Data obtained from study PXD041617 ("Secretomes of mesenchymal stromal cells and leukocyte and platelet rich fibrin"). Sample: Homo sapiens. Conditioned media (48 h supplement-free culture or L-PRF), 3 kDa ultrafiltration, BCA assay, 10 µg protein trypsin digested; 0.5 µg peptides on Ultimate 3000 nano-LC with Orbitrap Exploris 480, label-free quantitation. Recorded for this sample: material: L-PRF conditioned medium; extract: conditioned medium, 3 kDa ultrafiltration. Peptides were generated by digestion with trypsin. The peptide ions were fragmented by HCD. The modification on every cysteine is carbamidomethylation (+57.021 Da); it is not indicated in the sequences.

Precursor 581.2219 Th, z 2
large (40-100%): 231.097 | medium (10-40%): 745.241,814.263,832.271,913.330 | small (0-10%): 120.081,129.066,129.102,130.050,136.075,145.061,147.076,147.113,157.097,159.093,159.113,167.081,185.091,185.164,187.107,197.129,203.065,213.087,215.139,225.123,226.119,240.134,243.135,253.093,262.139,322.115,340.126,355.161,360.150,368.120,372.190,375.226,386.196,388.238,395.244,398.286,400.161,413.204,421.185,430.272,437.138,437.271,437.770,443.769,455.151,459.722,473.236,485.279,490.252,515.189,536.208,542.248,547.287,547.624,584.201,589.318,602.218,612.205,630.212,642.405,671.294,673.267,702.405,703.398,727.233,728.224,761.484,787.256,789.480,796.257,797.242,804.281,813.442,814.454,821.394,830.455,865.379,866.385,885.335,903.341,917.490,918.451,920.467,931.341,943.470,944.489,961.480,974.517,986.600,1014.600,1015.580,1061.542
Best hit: DDFDHDSVPD
P(correct): 60%
Lower-ranked matches: something unlisted [40%]
Neutral mass: 1160.429 Da
Marked peaks: 231.10 -> y(2); 630.21 -> b(5); 745.24 -> b(6); 832.27 -> b(7); 931.34 -> b(8); 213.09 -> y(2)-H2O; 612.21 -> b(5)-H2O; 727.23 -> b(6)-H2O; 814.26 -> b(7)-H2O; 913.33 -> b(8)-H2O; 203.07 -> a(2); 602.22 -> a(5); 804.28 -> a(7); 903.34 -> a(8); 159.11 -> int(SV-CO); 187.11 -> int(SV); 197.13 -> int(VP); 253.09 -> int(DH); 322.12 -> int(HDS-H2O); 340.13 -> int(HDS); 368.12 -> int(DHD); 400.16 -> int(FDH); 455.15 -> int(DHDS); 515.19 -> int(DFDH); 120.08 -> imm(F)